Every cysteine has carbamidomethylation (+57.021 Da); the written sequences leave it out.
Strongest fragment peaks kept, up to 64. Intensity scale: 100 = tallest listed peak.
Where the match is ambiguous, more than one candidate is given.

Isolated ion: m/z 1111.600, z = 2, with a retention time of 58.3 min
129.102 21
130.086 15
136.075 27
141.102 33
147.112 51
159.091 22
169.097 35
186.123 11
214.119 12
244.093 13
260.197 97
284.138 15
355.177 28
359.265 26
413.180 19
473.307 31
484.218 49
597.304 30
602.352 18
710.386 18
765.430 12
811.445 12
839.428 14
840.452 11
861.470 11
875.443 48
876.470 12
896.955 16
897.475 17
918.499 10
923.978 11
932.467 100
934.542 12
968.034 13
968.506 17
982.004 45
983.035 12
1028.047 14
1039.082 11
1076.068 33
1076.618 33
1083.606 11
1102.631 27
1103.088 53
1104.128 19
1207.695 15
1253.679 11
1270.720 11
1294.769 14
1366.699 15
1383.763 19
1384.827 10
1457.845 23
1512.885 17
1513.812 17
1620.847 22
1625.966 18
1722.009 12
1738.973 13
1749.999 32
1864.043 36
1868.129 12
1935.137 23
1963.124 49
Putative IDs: {"APWELLELRVSYYENVIK": "high, 99%"}
Monoisotopic mass: 2221.1783 Da
Matched intensity: 62%
Protein match: Tyrosine--tRNA ligase, cytoplasmic (YARS1, P54577)
Protein positions: 85-102
Taxon: Homo sapiens
Neutral mass: 2221.185 Da
Assignments: 129.102: y(1)-H2O, 130.086: y(1)-NH3, 136.075: immonium Y, 141.102: a(2), 147.112: y(1), 159.091: immonium W, 169.097: b(2), 186.123: int. NV-CO, 214.119: int. NV, 244.093: int. EN, 260.197: y(2), 284.138: int. PW, 355.177: b(3), 359.265: y(3), 413.180: int. PWE, 473.307: y(4), 484.218: b(4), 597.304: b(5), 602.352: y(5), 710.386: b(6), 839.428: b(7), 861.470: y(14)-NH3²⁺, 875.443: b(14)²⁺, 932.467: b(15)²⁺, 982.004: b(16)²⁺, 1076.068: y(17)²⁺, 1103.088: precursor-NH3²⁺, 1207.695: b(10), 1383.763: y(11), 1620.847: b(13), 1738.973: y(14)

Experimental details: The sample originates from Homo sapiens. The digesting enzyme was trypsin. Ions fragmented via HCD.